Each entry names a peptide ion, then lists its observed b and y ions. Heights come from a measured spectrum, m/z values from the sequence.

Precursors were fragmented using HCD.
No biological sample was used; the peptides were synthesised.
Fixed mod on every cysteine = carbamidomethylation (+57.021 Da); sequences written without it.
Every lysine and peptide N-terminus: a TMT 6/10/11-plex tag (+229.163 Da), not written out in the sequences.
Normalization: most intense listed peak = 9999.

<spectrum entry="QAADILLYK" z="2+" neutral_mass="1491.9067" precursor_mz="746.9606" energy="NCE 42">
<productMz>358.229 376.276 429.266 500.303 539.339 615.330 652.423 728.414 765.507 841.498 878.591 954.582 993.618 1064.655 1117.646 1135.692</productMz>
<intensity>5698 3798 2900 1400 3401 9999 1800 3100 1100 2199 600 700 200 200 100 300</intensity>
<ion>"b1" "y1" "b2" "b3" "y2" "b4" "y3" "b5" "y4" "b6" "y5" "b7" "y6" "y7" "b8" "y8"</ion>
</spectrum>

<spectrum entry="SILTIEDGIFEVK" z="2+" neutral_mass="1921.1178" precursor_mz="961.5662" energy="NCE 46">
<productMz>317.202 376.276 430.286 475.344 543.370 604.387 644.418 751.455 757.502 864.539 886.545 921.561 1001.572 1036.588 1058.593</productMz>
<intensity>9999 3798 6298 2099 4399 800 3401 900 800 100 400 400 700 200 800</intensity>
<ion>"b1" "y1" "b2" "y2" "b3" "y3" "b4" "y4" "b5" "y5" "b6" "y6" "b7" "y7" "b8"</ion>
</spectrum>

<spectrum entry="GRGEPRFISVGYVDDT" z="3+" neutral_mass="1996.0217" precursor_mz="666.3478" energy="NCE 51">
<productMz>120.066 222.150 235.092 250.661 287.192 315.182 363.708 441.759 443.293 500.314 515.293 571.835 615.351 629.357 664.885 693.396 726.410 824.462</productMz>
<intensity>9999 1000 1899 500 1700 3601 700 3300 1800 1100 1000 800 1400 4799 1000 1200 1100 300</intensity>
<ion>"y1" "b2^2" "y2" "b3^2" "b1" "b4^2" "b5^2" "b6^2" "b2" "b3" "b7^2" "b8^2" "b9^2" "b4" "b10^2" "b11^2" "b5" "b13^2"</ion>
</spectrum>

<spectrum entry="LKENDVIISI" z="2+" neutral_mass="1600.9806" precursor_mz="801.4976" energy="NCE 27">
<productMz>219.134 332.218 343.254 529.816 579.350 635.892 692.434 735.950 773.440 1058.625 1157.693 1270.777 1383.861</productMz>
<intensity>400 200 100 2500 2900 8998 9999 3899 400 200 300 400 100</intensity>
<ion>"y2" "y3" "b1" "b5^2" "b6^2" "b7^2" "b8^2" "b9^2" "y7" "b5" "b6" "b7" "b8"</ion>
</spectrum>

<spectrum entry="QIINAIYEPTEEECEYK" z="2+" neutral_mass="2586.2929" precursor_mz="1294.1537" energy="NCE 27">
<productMz>358.229 376.276 471.313 539.339 584.397 668.382 698.440 769.477 828.412 882.561 957.455 1045.624 1086.497 1174.667 1215.540 1372.767 1413.641 1501.810 1542.683 1705.746 1818.831</productMz>
<intensity>3798 3300 5297 2300 5497 600 3899 6699 1500 9999 1300 4799 1300 9901 500 300 7699 400 1700 2099 600</intensity>
<ion>"b1" "y1" "b2" "y2" "b3" "y3" "b4" "b5" "y4" "b6" "y5" "b7" "y6" "b8" "y7" "b10" "y9" "b11" "y10" "y11" "y12"</ion>
</spectrum>

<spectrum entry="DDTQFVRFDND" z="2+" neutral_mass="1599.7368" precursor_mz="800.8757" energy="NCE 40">
<productMz>134.045 248.088 345.197 363.115 460.224 510.183 546.288 561.272 619.822 666.284 677.335 689.330 734.357 765.353 836.399 912.421 935.467 1040.480 1141.527 1256.554</productMz>
<intensity>200 1100 4299 200 8500 200 2099 2900 400 1000 5497 9999 800 600 6298 800 1600 400 3501 1500</intensity>
<ion>"y1" "y2" "b1" "y3" "b2" "y4" "b7^2" "b3" "b8^2" "y5" "b9^2" "b4" "b10^2" "y6" "b5" "y7" "b6" "y8" "y9" "y10"</ion>
</spectrum>

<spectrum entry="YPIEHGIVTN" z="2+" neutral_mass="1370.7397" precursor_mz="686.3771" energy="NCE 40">
<productMz>133.061 234.108 393.234 435.240 463.750 490.286 520.292 603.370 732.413 869.472 926.493</productMz>
<intensity>600 900 2800 9398 9999 600 400 1400 4699 200 300</intensity>
<ion>"y1" "y2" "b1" "b5^2" "b6^2" "b2" "b7^2" "b3" "b4" "b5" "b6"</ion>
</spectrum>

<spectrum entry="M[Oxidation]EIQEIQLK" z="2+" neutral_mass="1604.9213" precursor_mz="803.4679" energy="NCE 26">
<productMz>376.276 377.206 489.360 506.248 617.418 619.332 730.502 747.391 859.545 876.433 987.604 989.518 1100.688 1117.576 1229.730 1230.660</productMz>
<intensity>9999 3200 6298 4099 6401 4299 8197 2400 4099 5097 6498 5000 4599 3200 4299 4399</intensity>
<ion>"y1" "b1" "y2" "b2" "y3" "b3" "y4" "b4" "y5" "b5" "y6" "b6" "y7" "b7" "y8" "b8"</ion>
</spectrum>

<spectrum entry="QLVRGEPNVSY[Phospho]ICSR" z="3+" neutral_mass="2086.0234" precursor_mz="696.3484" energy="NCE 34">
<productMz>175.119 262.151 358.229 363.745 392.256 422.182 433.167 456.777 471.313 482.702 505.303 535.266 562.325 570.381 588.249 611.859 655.375 759.332 776.890 778.295 808.866 833.432 865.327 912.546 956.963 964.396 1175.491</productMz>
<intensity>1400 1000 900 1500 400 600 100 9999 600 200 300 500 2099 800 1300 2300 1200 200 1400 400 200 800 1500 200 300 400 1600</intensity>
<ion>"y1" "y2" "b1" "b4^2" "b5^2" "y3" "y6^2" "b6^2" "b2" "y7^2" "b7^2" "y4" "b8^2" "b3" "y9^2" "b9^2" "b10^2" "y12^2" "b11^2" "y5" "y13^2" "b12^2" "y6" "b6" "b14^2" "y7" "y9"</ion>
</spectrum>

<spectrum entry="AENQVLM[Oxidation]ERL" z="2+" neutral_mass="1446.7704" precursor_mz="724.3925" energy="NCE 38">
<productMz>132.102 288.203 301.207 417.246 430.250 544.293 564.281 658.845 672.351 677.365 771.420 776.433 884.504 904.492 1018.535 1031.539 1147.578 1160.582</productMz>
<intensity>400 6000 6000 2400 5497 3000 300 1000 9999 300 7499 200 3798 100 200 200 200 200</intensity>
<ion>"y1" "y2" "b1" "y3" "b2" "b3" "y4" "b9^2" "b4" "y5" "b5" "y6" "b6" "y7" "y8" "b7" "y9" "b8"</ion>
</spectrum>

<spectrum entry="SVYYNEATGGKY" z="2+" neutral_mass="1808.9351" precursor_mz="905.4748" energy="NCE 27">
<productMz>317.202 416.271 539.339 579.334 596.361 653.382 742.397 754.430 814.938 825.467 856.440 954.509 985.483 1056.520 1068.552 1157.568 1214.589 1231.616 1271.611 1394.679 1493.747</productMz>
<intensity>3999 6801 1300 6699 2099 5000 4799 4899 9999 7001 3601 3999 6899 3798 7499 3000 1400 7499 1100 8500 3100</intensity>
<ion>"b1" "b2" "y2" "b3" "y3" "y4" "b4" "y5" "b11^2" "y6" "b5" "y7" "b6" "b7" "y8" "b8" "b9" "y9" "b10" "y10" "y11"</ion>
</spectrum>